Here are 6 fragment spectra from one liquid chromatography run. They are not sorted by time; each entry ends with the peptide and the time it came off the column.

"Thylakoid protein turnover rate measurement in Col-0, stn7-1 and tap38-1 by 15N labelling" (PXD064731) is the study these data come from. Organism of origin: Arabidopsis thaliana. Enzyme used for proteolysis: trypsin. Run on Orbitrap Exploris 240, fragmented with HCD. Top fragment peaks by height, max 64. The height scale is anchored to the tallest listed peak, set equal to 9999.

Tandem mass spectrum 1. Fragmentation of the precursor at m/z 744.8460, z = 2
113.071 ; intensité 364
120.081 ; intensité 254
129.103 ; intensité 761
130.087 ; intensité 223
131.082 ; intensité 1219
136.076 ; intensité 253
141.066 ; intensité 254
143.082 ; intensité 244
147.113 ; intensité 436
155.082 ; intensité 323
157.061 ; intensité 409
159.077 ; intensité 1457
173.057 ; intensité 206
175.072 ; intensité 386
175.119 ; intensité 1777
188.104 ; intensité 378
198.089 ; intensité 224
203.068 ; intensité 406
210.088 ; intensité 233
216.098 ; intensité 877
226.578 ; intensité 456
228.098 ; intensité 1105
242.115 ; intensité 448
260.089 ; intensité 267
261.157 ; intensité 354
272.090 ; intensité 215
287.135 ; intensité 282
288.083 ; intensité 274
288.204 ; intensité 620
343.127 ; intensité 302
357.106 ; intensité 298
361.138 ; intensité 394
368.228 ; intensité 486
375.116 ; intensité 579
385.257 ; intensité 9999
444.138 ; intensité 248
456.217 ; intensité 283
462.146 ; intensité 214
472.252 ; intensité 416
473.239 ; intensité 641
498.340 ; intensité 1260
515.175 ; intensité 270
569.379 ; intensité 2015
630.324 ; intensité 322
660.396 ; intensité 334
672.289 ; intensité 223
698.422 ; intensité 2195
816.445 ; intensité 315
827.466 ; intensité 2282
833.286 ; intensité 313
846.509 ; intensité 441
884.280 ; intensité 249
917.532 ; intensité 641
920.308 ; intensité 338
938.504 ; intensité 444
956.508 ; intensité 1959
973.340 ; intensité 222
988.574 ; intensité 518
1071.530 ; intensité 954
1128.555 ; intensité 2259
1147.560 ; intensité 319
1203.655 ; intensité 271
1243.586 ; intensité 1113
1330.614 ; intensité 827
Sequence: ASSDGDEEEAIPLR - 0.99
Fragment assignments:
mz,ion
131.082,a2
141.066,b2-H2O
157.061,int. SS-H2O
159.077,b2
173.057,int. DG
175.072,int. SS
175.119,y1
203.068,int. SD
228.098,b3-H2O
260.089,int. SDG
288.083,int. DGD
288.204,y2
343.127,b4-H2O
361.138,b4
368.228,y3-NH3
375.116,int. SDGD
385.257,y3
498.340,y4
515.175,b6-H2O
569.379,y5
698.422,y6
827.466,y7
920.308,b9
938.504,y8-H2O
956.508,y8
973.340,b10-H2O
1071.530,y9
1128.555,y10
1243.586,y11
1330.614,y12
Retention time: 30.5 min

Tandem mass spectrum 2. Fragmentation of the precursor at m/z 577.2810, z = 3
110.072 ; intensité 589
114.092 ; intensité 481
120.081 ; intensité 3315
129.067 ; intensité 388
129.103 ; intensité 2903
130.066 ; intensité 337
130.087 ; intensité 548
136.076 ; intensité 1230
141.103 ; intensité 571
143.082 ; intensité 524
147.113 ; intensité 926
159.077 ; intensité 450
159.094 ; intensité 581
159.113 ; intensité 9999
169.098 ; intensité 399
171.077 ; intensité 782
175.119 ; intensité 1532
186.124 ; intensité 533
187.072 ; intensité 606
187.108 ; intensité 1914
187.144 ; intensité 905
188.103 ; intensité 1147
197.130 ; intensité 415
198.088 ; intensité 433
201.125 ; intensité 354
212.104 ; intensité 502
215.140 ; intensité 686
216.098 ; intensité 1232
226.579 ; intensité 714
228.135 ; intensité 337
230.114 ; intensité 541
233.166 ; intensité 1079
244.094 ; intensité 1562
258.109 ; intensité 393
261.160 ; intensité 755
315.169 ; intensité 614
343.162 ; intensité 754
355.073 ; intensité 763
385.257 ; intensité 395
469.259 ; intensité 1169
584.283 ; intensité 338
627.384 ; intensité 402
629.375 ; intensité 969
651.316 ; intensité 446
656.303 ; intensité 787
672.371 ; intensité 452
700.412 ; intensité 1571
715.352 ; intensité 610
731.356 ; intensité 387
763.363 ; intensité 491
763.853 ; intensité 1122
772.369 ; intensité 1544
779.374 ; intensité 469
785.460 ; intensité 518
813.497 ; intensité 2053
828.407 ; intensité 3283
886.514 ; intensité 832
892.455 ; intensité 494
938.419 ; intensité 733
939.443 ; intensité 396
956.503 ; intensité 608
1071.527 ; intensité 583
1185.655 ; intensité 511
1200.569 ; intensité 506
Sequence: SVNTQEDKPFDFFR - 0.99
Fragment assignments:
mz,ion
120.081,imm. F
159.113,a2
169.098,b2-H2O
175.119,y1
187.108,b2
188.103,int. NT-CO
198.088,int. NT-H2O
212.104,int. TQ-H2O
216.098,int. NT
230.114,int. TQ
258.109,int. QE
315.169,int. VNT
469.259,y3
584.283,y4
656.303,y10-NH3 2+
715.352,y11 2+
731.356,y5
763.363,y12-H2O 2+
763.853,y12-NH3 2+
772.369,y12 2+
828.407,y6
956.503,y7
1071.527,y8
1200.569,y9
Retention time: 43.5 min

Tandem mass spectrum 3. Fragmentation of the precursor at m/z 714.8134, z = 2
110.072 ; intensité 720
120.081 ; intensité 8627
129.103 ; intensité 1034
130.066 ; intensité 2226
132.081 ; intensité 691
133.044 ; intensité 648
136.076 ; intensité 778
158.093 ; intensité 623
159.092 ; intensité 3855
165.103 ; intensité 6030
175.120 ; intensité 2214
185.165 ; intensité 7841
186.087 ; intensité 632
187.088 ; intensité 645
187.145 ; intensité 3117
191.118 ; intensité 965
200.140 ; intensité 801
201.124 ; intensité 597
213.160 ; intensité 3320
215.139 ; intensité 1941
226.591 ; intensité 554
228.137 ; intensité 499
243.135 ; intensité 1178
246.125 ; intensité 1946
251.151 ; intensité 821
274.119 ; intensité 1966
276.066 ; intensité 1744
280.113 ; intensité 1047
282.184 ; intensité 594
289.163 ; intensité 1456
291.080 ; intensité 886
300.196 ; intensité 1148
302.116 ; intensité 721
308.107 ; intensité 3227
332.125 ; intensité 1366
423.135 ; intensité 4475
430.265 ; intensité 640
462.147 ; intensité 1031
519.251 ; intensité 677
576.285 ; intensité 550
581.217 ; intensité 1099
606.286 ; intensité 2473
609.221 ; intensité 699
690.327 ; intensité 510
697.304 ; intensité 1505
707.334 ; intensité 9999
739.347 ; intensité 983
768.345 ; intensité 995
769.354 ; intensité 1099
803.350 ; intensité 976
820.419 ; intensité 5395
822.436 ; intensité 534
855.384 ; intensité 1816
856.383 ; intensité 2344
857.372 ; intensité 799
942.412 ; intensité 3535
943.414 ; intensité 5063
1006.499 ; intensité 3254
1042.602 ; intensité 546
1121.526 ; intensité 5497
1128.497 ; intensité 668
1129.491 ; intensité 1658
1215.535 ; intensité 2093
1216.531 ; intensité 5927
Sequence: FC[Carbamidomethyl]N[Deamidated]WITSTENR - 0.99
Fragment assignments:
mz,ion
120.081,imm. F
133.044,imm. C(cam)
158.093,y1-NH3
159.092,imm. W
175.120,y1
187.145,int. IT-CO
215.139,int. IT
274.119,int. N[Deamidated]W-CO
276.066,int. C[Carbamidomethyl]N[Deamidated]
280.113,a2
289.163,y2
302.116,int. N[Deamidated]W
308.107,b2
423.135,b3
462.147,int. C[Carbamidomethyl]N[Deamidated]W
519.251,y4
581.217,a4
606.286,y5
609.221,b4
707.334,y6
820.419,y7
1006.499,y8
1121.526,y9
Retention time: 40.0 min

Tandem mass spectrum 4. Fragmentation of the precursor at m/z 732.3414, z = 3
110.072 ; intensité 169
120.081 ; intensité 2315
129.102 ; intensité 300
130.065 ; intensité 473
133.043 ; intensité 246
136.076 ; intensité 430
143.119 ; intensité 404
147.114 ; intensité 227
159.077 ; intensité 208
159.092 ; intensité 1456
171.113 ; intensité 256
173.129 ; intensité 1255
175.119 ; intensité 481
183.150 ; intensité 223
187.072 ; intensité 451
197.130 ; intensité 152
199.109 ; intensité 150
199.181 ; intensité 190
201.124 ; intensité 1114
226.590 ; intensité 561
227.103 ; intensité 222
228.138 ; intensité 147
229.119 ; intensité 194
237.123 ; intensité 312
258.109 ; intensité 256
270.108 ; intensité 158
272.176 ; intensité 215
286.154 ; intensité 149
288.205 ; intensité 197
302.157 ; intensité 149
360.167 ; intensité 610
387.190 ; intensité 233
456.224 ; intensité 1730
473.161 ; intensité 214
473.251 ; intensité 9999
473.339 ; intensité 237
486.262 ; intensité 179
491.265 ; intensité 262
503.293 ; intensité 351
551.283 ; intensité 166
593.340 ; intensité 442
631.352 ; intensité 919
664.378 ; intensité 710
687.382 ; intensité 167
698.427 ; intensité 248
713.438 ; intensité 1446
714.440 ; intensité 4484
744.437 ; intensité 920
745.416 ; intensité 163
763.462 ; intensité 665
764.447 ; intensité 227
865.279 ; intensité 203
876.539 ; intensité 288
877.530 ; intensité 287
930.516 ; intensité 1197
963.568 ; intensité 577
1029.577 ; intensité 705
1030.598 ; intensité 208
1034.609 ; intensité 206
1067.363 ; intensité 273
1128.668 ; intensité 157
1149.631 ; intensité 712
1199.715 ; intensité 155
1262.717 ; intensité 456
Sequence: DAAC[Carbamidomethyl]SAC[Carbamidomethyl]EMAVVWIQSQLR - 0.99
Fragment assignments:
mz,ion
133.043,imm. C(cam)
159.077,a2
159.092,imm. W
175.119,y1
187.072,b2
258.109,b3
288.205,y2
486.262,y4-NH3
503.293,y4
631.352,y5
744.437,y6
865.279,b8
930.516,y7
1029.577,y8
1067.363,b10
1128.668,y9
Retention time: 87.4 min

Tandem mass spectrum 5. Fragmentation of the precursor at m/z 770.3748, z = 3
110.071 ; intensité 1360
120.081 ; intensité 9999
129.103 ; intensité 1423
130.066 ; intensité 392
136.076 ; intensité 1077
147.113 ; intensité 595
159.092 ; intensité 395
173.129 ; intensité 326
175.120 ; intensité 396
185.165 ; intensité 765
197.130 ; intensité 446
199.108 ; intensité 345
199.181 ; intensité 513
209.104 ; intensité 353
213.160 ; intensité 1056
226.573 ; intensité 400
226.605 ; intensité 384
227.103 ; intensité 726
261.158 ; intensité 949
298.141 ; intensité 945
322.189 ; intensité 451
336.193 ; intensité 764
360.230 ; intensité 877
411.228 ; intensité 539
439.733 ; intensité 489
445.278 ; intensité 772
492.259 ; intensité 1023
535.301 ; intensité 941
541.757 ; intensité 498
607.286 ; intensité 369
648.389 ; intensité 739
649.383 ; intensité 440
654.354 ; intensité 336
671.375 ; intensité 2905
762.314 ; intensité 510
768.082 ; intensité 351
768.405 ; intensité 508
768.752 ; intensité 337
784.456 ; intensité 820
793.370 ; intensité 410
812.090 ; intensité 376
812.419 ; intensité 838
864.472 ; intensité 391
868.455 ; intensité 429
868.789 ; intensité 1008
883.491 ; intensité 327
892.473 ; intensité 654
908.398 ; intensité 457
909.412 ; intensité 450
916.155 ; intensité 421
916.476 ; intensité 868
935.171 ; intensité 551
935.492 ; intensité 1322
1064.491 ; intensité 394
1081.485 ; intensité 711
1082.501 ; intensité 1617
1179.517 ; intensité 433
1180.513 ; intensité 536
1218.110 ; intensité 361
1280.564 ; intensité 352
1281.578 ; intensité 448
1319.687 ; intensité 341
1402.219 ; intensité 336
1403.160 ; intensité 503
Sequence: HAVNLIFSFTN[Deamidated]GVDWDGPYR - 0.99
Fragment assignments:
mz,ion
110.071,imm. H
120.081,imm. F
136.076,imm. Y
159.092,imm. W
175.120,y1
209.104,b2
492.259,y4
535.301,b5
607.286,y5
648.389,b6
793.370,y6
864.472,b8-H2O
908.398,y7
1064.491,y9
1179.517,y10
1180.513,y10 iso1
1280.564,y11
1281.578,y11 iso1
Retention time: 74.8 min

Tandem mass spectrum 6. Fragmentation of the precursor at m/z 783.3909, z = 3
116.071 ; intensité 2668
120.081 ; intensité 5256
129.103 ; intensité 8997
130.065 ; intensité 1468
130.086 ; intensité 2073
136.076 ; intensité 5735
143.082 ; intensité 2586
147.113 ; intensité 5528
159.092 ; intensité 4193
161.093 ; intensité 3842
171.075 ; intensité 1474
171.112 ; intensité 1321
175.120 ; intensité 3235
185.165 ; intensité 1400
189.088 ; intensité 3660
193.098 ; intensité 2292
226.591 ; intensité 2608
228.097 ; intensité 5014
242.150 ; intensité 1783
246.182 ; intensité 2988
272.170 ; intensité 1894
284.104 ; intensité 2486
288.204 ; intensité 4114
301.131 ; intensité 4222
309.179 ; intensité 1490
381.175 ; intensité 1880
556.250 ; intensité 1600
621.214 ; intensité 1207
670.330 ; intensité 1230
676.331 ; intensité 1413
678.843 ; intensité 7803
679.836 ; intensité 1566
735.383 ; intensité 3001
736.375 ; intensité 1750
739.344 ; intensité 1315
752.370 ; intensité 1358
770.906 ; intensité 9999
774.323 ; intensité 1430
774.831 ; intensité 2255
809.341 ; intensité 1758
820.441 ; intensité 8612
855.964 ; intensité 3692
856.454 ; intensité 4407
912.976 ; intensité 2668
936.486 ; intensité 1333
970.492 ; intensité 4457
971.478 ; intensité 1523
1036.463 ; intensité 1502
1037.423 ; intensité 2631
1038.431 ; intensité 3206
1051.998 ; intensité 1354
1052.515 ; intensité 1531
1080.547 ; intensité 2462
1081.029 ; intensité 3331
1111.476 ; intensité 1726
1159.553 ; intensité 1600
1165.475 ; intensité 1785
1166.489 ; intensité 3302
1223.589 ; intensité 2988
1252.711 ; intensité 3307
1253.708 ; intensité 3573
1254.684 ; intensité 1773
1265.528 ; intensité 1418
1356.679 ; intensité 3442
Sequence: STGYDNAVALPAGGRGDEEELVK - 0.99
Fragment assignments:
mz,ion
129.103,y1-H2O
130.086,y1-NH3
136.076,imm. Y
147.113,y1
161.093,a2
171.075,b2-H2O
171.112,int. AV
189.088,b2
228.097,b3-H2O
242.150,int. AVA
246.182,y2
309.179,y5 2+
621.214,b6-NH3
670.330,y13-NH3 2+
678.843,y13 2+
735.383,y14 2+
770.906,y15 2+
820.441,y16 2+
855.964,y17 2+
912.976,y18 2+
970.492,y19 2+
1051.998,b21 2+
1080.547,y21 2+
1356.679,y13
Retention time: 37.9 min